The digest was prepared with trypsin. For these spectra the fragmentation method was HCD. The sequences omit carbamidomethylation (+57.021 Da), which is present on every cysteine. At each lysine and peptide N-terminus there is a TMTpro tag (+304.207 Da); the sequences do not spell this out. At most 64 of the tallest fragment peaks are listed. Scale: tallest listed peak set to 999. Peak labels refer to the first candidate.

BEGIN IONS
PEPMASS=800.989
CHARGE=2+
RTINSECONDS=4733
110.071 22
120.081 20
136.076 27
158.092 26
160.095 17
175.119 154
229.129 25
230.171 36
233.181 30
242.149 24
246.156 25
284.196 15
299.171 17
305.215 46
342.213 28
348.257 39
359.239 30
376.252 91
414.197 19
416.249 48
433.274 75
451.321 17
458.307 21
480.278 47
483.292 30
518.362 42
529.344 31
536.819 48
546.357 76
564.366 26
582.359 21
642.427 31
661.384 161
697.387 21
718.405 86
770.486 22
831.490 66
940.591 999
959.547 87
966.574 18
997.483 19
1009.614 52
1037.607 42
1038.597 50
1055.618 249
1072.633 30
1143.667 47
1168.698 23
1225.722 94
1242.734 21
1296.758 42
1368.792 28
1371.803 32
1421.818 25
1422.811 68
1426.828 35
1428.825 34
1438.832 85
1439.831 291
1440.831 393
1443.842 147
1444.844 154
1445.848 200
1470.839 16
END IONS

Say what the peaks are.
175.119 is y1+, 246.156 is y2+, 359.239 is y3+, 458.307 is y4+, 529.344 is y5+, 642.427 is y6+, 770.486 is y7+, 940.591 is y9+, 1055.618 is y10+, 1168.698 is y11+, 1225.722 is y12+, 376.252 is b1+, 433.274 is b2+, 546.357 is b3+, 661.384 is b4+, 718.405 is b5+, 831.490 is b6+, 959.547 is b7+, 1072.633 is b8+, 1143.667 is b9+, 1242.734 is b10+, 158.092 is y1-NH3+, 229.129 is y2-NH3+, 342.213 is y3-NH3+, 1038.597 is y10-NH3+, 348.257 is a1+, 518.362 is a3+, 242.149 is internal-LQ, 284.196 is internal-LAV, 299.171 is internal-GLQ, 414.197 is internal-N(deam)GLQ, 305.215 is tag ion

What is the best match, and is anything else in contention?
AGLN(deam)GLQLAVLAR (confidence 99%)

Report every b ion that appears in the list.
b1, b2, b3, b4, b5, b6, b7, b8, b9 and b10.

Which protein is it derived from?
ATPase WRNIP1 (WRNIP1, Q96S55), residues 442 to 454.

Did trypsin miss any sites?
The peptide contains none.

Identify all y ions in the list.
y1, y2, y3, y4, y5, y6, y7, y9, y10, y11 and y12.